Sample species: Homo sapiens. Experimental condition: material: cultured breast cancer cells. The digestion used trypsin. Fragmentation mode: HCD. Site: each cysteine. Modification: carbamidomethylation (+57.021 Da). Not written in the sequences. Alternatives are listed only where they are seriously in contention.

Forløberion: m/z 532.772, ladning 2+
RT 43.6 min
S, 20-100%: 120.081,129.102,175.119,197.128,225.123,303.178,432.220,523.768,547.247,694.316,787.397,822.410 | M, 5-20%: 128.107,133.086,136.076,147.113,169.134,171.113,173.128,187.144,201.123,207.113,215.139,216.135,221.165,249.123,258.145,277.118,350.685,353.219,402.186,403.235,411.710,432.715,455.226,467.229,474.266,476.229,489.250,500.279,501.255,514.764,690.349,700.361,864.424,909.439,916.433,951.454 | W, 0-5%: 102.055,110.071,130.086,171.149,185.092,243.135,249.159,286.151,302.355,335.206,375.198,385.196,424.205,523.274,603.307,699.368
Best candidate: [+42.0106]-LSKFDEQR
Confidence in the match: 99%
Modifications: acetylation on the N-terminus; Matched intensity: 56%; Protein's organism: Homo sapiens; Precursor neutral mass: 1063.529 Da; Order not shown by the fragments: none
Annotated peaks:
mz,ion
102.055,imm(E)
120.081,imm(F)
128.107,a1+
175.119,y1+
215.139,a2+
216.135,SK internal
225.123,b2-H2O+
243.135,b2+
286.151,y2-NH3+
303.178,y2+
353.219,b3-H2O+
411.710,y6++
432.220,y3+
455.226,y7++
523.768,prec-H2O++
547.247,y4+
694.316,y5+
822.410,y6+
909.439,y7+